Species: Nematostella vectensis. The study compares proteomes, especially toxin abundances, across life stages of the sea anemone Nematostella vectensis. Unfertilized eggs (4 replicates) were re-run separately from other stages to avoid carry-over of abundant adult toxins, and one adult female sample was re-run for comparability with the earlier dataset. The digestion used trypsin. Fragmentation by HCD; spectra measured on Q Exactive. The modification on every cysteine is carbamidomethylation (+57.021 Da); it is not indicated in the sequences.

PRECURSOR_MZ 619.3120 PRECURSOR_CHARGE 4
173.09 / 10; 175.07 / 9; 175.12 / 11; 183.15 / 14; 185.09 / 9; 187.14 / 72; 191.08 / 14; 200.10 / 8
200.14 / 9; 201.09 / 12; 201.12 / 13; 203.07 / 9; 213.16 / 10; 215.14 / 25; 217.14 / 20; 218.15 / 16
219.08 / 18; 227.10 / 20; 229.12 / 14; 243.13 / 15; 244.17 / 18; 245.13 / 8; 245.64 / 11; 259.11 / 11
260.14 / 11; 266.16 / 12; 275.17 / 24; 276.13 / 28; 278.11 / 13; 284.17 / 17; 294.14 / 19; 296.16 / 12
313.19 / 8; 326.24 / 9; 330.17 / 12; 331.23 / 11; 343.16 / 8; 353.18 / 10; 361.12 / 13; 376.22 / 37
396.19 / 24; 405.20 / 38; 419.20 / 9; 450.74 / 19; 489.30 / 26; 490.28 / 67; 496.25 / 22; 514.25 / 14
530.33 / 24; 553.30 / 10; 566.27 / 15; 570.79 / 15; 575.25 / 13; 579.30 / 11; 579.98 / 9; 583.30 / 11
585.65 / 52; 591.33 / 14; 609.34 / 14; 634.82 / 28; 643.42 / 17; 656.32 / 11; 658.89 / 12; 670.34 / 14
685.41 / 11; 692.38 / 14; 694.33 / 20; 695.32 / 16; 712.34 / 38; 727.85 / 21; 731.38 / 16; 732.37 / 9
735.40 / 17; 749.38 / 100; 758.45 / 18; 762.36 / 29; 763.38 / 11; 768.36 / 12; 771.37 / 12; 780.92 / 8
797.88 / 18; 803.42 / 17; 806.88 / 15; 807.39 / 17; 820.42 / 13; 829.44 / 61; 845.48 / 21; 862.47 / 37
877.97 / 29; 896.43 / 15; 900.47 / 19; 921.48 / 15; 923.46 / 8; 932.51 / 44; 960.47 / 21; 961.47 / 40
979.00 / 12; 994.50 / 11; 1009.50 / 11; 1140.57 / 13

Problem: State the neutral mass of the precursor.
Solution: 2473.219 Da, obtained as 4 × (m/z − 1.00728).

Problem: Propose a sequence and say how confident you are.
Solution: MKIEGTHTEIQADSAIEMLTGAK (prob. 99%)

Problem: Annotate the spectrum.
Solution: 200.14 is y2-H2O; 201.12 is y2-NH3; 218.15 is y2; 260.14 is b2; 275.17 is y3; 313.19 is internal IQA; 376.22 is y4; 489.30 is y5; 514.25 is b9 2+; 570.79 is b10 2+; 634.82 is b11 2+; 670.34 is b12 2+; 727.85 is b13 2+; 731.38 is y7-H2O; 749.38 is y7; 762.36 is b14-H2O 2+; 771.37 is b14 2+; 797.88 is b15-H2O 2+; 806.88 is b15 2+; 807.39 is b15 2+ iso1; 862.47 is y8; 1140.57 is b10
Likely also present: QVHAFEPLSSDLAQIAK, charge 3, m/z 618.67; its peaks: 331.23 is y3; 530.33 is y5; 583.30 is b5; 643.42 is y6; 712.34 is b6; 758.45 is y7; 845.48 is y8; 932.51 is y9